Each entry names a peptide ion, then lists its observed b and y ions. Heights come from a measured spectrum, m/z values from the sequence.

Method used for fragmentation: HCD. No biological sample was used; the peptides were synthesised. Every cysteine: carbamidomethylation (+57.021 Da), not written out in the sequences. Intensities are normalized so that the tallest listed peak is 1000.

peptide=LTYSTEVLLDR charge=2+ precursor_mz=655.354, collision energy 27
	productMz=175.1190 rel_int=170 ion=y1
	productMz=215.1390 rel_int=600 ion=b2
	productMz=290.1459 rel_int=210 ion=y2
	productMz=378.2024 rel_int=40 ion=b3
	productMz=403.2299 rel_int=250 ion=y3
	productMz=423.2400 rel_int=40 ion=y7(2+)
	productMz=465.2344 rel_int=70 ion=b4
	productMz=516.3140 rel_int=400 ion=y4
	productMz=548.2877 rel_int=150 ion=y9(2+)
	productMz=598.8115 rel_int=30 ion=y10(2+)
	productMz=615.3824 rel_int=410 ion=y5
	productMz=695.3246 rel_int=20 ion=b6
	productMz=744.4250 rel_int=400 ion=y6
	productMz=794.3931 rel_int=20 ion=b7
	productMz=845.4727 rel_int=550 ion=y7
	productMz=907.4771 rel_int=20 ion=b8
	productMz=932.5048 rel_int=900 ion=y8
	productMz=1095.5681 rel_int=1000 ion=y9
	productMz=1196.6157 rel_int=170 ion=y10

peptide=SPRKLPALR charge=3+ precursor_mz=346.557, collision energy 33
	productMz=175.1190 rel_int=370 ion=y1
	productMz=228.6501 rel_int=140 ion=y4(2+)
	productMz=288.2030 rel_int=80 ion=y2
	productMz=291.6897 rel_int=110 ion=b5(2+)
	productMz=341.1932 rel_int=100 ion=b3
	productMz=359.2401 rel_int=220 ion=y3
	productMz=456.2929 rel_int=1000 ion=y4
	productMz=469.2881 rel_int=400 ion=b4
	productMz=475.8165 rel_int=40 ion=y8(2+)
	productMz=569.3770 rel_int=80 ion=y5
	productMz=582.3722 rel_int=30 ion=b5

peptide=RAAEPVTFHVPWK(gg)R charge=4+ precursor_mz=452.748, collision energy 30
	productMz=175.1190 rel_int=50 ion=y1
	productMz=228.1455 rel_int=40 ion=b2
	productMz=263.1426 rel_int=60 ion=b5(2+)
	productMz=299.1826 rel_int=370 ion=b3
	productMz=350.6981 rel_int=120 ion=y4(2+)
	productMz=363.2007 rel_int=20 ion=b7(2+)
	productMz=400.2323 rel_int=160 ion=y5(2+)
	productMz=417.2568 rel_int=50 ion=y2
	productMz=428.2252 rel_int=980 ion=b4
	productMz=460.9227 rel_int=20 ion=y10(3+)
	productMz=468.7617 rel_int=140 ion=y6(2+)
	productMz=505.2643 rel_int=30 ion=b9(2+)
	productMz=525.2780 rel_int=190 ion=b5
	productMz=542.2960 rel_int=40 ion=y7(2+)
	productMz=592.8198 rel_int=240 ion=y8(2+)
	productMz=603.3362 rel_int=40 ion=y3
	productMz=624.3464 rel_int=40 ion=b6
	productMz=642.3540 rel_int=70 ion=y9(2+)
	productMz=690.8804 rel_int=120 ion=y10(2+)
	productMz=700.3889 rel_int=1000 ion=y4
	productMz=799.4573 rel_int=210 ion=y5
	productMz=872.4625 rel_int=20 ion=b8
	productMz=936.5162 rel_int=80 ion=y6

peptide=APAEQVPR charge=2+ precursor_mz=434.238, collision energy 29
	productMz=169.0972 rel_int=270 ion=b2
	productMz=175.1190 rel_int=50 ion=y1
	productMz=240.1343 rel_int=60 ion=b3
	productMz=272.1717 rel_int=150 ion=y2
	productMz=369.1768 rel_int=30 ion=b4
	productMz=371.2401 rel_int=90 ion=y3
	productMz=398.7192 rel_int=1000 ion=y7(2+)
	productMz=497.2354 rel_int=10 ion=b5
	productMz=499.2987 rel_int=260 ion=y4
	productMz=596.3038 rel_int=30 ion=b6
	productMz=628.3413 rel_int=460 ion=y5
	productMz=699.3784 rel_int=910 ion=y6
	productMz=796.4312 rel_int=140 ion=y7

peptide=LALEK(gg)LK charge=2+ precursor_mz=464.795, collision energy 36
	productMz=147.1128 rel_int=100 ion=y1
	productMz=185.1284 rel_int=720 ion=b2
	productMz=260.1969 rel_int=180 ion=y2
	productMz=298.2125 rel_int=30 ion=b3
	productMz=372.7343 rel_int=50 ion=y5(2+)
	productMz=427.2551 rel_int=10 ion=b4
	productMz=502.3347 rel_int=730 ion=y3
	productMz=631.3774 rel_int=750 ion=y4
	productMz=669.3930 rel_int=110 ion=b5
	productMz=744.4614 rel_int=1000 ion=y5
	productMz=815.4985 rel_int=750 ion=y6

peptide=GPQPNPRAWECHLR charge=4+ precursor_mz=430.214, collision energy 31
	productMz=155.0815 rel_int=200 ion=b2
	productMz=175.1190 rel_int=120 ion=y1
	productMz=213.1346 rel_int=40 ion=y3(2+)
	productMz=283.1401 rel_int=40 ion=b3
	productMz=288.2030 rel_int=110 ion=y2
	productMz=293.1499 rel_int=120 ion=y4(2+)
	productMz=408.8734 rel_int=120 ion=y9(3+)
	productMz=425.2619 rel_int=140 ion=y3
	productMz=446.8877 rel_int=30 ion=y10(3+)
	productMz=450.7109 rel_int=10 ion=y6(2+)
	productMz=479.2386 rel_int=400 ion=y11(3+)
	productMz=486.2294 rel_int=10 ion=y7(2+)
	productMz=564.2800 rel_int=40 ion=y8(2+)
	productMz=585.2926 rel_int=160 ion=y4
	productMz=612.8064 rel_int=1000 ion=y9(2+)
	productMz=669.8278 rel_int=510 ion=y10(2+)
	productMz=714.3351 rel_int=110 ion=y5
	productMz=718.3542 rel_int=70 ion=y11(2+)
	productMz=900.4145 rel_int=20 ion=y6
	productMz=971.4516 rel_int=30 ion=y7

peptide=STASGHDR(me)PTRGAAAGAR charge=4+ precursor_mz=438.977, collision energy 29
	productMz=175.1190 rel_int=20 ion=y1
	productMz=189.0870 rel_int=50 ion=b2
	productMz=366.5477 rel_int=70 ion=y11(3+)
	productMz=450.5764 rel_int=10 ion=y13(3+)
	productMz=464.2596 rel_int=30 ion=y10(2+)
	productMz=469.5835 rel_int=70 ion=y14(3+)
	productMz=498.5942 rel_int=370 ion=y15(3+)
	productMz=522.2732 rel_int=1000 ion=y16(3+)
	productMz=549.3180 rel_int=40 ion=y11(2+)
	productMz=555.9558 rel_int=120 ion=y17(3+)
	productMz=573.3104 rel_int=10 ion=y7

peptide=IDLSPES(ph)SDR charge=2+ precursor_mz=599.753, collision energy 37
	productMz=175.1190 rel_int=860 ion=y1
	productMz=229.1183 rel_int=1000 ion=b2
	productMz=342.2024 rel_int=160 ion=b3
	productMz=377.1779 rel_int=170 ion=y3
	productMz=385.6395 rel_int=490 ion=y6(2+)
	productMz=429.2344 rel_int=80 ion=b4
	productMz=544.1763 rel_int=80 ion=y4
	productMz=770.2717 rel_int=220 ion=y6
	productMz=857.3036 rel_int=80 ion=y7
	productMz=970.3878 rel_int=80 ion=y8

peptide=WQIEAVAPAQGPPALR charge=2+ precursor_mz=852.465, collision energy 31
	productMz=175.1190 rel_int=140 ion=y1
	productMz=315.1452 rel_int=440 ion=b2
	productMz=428.2292 rel_int=100 ion=b3
	productMz=553.3456 rel_int=70 ion=y5
	productMz=557.2719 rel_int=50 ion=b4
	productMz=610.3671 rel_int=90 ion=y6
	productMz=628.3090 rel_int=70 ion=b5
	productMz=727.3774 rel_int=30 ion=b6
	productMz=738.4257 rel_int=30 ion=y7
	productMz=798.4145 rel_int=20 ion=b7
	productMz=809.4628 rel_int=50 ion=y8
	productMz=906.5156 rel_int=1000 ion=y9
	productMz=977.5527 rel_int=670 ion=y10
	productMz=1076.6211 rel_int=320 ion=y11
	productMz=1147.6582 rel_int=270 ion=y12
	productMz=1276.7008 rel_int=280 ion=y13
	productMz=1389.7849 rel_int=360 ion=y14

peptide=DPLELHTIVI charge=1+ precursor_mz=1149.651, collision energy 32
	productMz=213.0870 rel_int=60 ion=b2
	productMz=231.1703 rel_int=50 ion=y2
	productMz=326.1711 rel_int=220 ion=b3
	productMz=455.2137 rel_int=1000 ion=b4
	productMz=568.2977 rel_int=770 ion=b5
	productMz=582.3610 rel_int=450 ion=y5
	productMz=695.4450 rel_int=90 ion=y6
	productMz=705.3566 rel_int=820 ion=b6
	productMz=806.4043 rel_int=1000 ion=b7
	productMz=919.4883 rel_int=480 ion=b8
	productMz=1018.5568 rel_int=370 ion=b9
	productMz=1034.6245 rel_int=200 ion=y9

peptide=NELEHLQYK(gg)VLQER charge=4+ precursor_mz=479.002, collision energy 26
	productMz=175.1190 rel_int=70 ion=y1
	productMz=216.6137 rel_int=20 ion=y3(2+)
	productMz=244.0928 rel_int=260 ion=b2
	productMz=273.1557 rel_int=90 ion=y4(2+)
	productMz=304.1616 rel_int=230 ion=y2
	productMz=322.6899 rel_int=30 ion=y5(2+)
	productMz=357.1768 rel_int=50 ion=b3
	productMz=430.9103 rel_int=10 ion=y9(3+)
	productMz=432.2201 rel_int=860 ion=y3
	productMz=432.7141 rel_int=20 ion=b7(2+)
	productMz=443.7589 rel_int=170 ion=y6(2+)
	productMz=456.9017 rel_int=20 ion=b10(3+)
	productMz=476.5966 rel_int=140 ion=y10(3+)
	productMz=494.5964 rel_int=60 ion=b11(3+)
	productMz=519.6108 rel_int=680 ion=y11(3+)
	productMz=525.2905 rel_int=340 ion=y7(2+)
	productMz=545.3042 rel_int=1000 ion=y4
	productMz=557.3055 rel_int=610 ion=y12(3+)
	productMz=589.3198 rel_int=90 ion=y8(2+)
	productMz=600.3197 rel_int=180 ion=y13(3+)
	productMz=623.2784 rel_int=10 ion=b5
	productMz=635.3148 rel_int=20 ion=b9(2+)
	productMz=644.3726 rel_int=570 ion=y5
	productMz=645.8619 rel_int=60 ion=y9(2+)
	productMz=684.8489 rel_int=20 ion=b10(2+)
	productMz=714.3913 rel_int=100 ion=y10(2+)
	productMz=736.3624 rel_int=20 ion=b6
	productMz=778.9126 rel_int=40 ion=y11(2+)
	productMz=864.4210 rel_int=20 ion=b7
	productMz=886.5105 rel_int=40 ion=y6
	productMz=1027.4844 rel_int=30 ion=b8
	productMz=1049.5739 rel_int=10 ion=y7

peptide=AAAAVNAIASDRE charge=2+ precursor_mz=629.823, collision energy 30
	productMz=143.0815 rel_int=320 ion=b2
	productMz=214.1186 rel_int=830 ion=b3
	productMz=285.1557 rel_int=1000 ion=b4
	productMz=304.1616 rel_int=130 ion=y2
	productMz=384.2242 rel_int=230 ion=b5
	productMz=419.1885 rel_int=60 ion=y3
	productMz=438.2145 rel_int=10 ion=y8(2+)
	productMz=487.7487 rel_int=20 ion=y9(2+)
	productMz=498.2671 rel_int=80 ion=b6
	productMz=506.2205 rel_int=280 ion=y4
	productMz=558.7858 rel_int=10 ion=y11(2+)
	productMz=569.3042 rel_int=130 ion=b7
	productMz=577.2576 rel_int=750 ion=y5
	productMz=682.3882 rel_int=30 ion=b8
	productMz=690.3417 rel_int=540 ion=y6
	productMz=761.3788 rel_int=360 ion=y7
	productMz=875.4218 rel_int=1000 ion=y8
	productMz=974.4902 rel_int=380 ion=y9
	productMz=1045.5272 rel_int=150 ion=y10
	productMz=1116.5643 rel_int=90 ion=y11